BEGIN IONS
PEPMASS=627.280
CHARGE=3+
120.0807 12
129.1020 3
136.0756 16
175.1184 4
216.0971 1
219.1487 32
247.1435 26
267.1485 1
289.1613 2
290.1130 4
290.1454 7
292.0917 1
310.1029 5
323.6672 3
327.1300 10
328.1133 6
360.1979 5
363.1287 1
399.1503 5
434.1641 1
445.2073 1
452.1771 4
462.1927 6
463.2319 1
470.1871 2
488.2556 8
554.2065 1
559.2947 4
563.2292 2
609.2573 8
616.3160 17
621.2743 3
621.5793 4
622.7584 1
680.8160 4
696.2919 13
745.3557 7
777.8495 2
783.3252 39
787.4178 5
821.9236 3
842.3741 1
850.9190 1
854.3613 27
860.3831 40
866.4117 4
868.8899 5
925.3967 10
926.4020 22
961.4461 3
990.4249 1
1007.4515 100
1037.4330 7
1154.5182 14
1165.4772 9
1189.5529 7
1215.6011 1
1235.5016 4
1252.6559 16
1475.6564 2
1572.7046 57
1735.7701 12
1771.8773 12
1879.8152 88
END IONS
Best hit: GSYPDHLEDGYHFQSK (prob. 90%)
Mods: none
Theoretical neutral mass: 1878.8173 Da
Bond coverage: 6 of 15
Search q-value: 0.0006
Species: Mus musculus
Interpreted peaks: precursor 1879.82 | y13 1572.70 | Y immonium 136.08 | y14 1735.77 | F immonium 120.08 | y11^2+ 680.82 | y7 866.41 | b3-H2O 290.11 | precursor-H2O^3+ 621.27 | y1-H2O 129.10 | y5^2+ 323.67 | y13-H2O^2+ 777.85 | y12 1475.66

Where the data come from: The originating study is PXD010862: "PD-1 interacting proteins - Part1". The biological material was derived from Mus musculus. Short-term expanded CD4+ T cells were lysed in n-dodecyl-β-maltoside buffer. Affinity purification was on Strep-Tactin beads with D-biotin elution, then tryptic digestion. Analysis was on an Orbitrap Fusion Lumos using DDA HCD for the spectral library and SWATH-MS for quantification. Sample details: material: CD4+ effector T cells; extract: Strep-Tactin affinity purification of PD-1 complexes. Peptides were generated by digestion with trypsin. Run on Orbitrap Fusion Lumos. Fragments with a clear isotope pattern were recalculated as singly charged ions.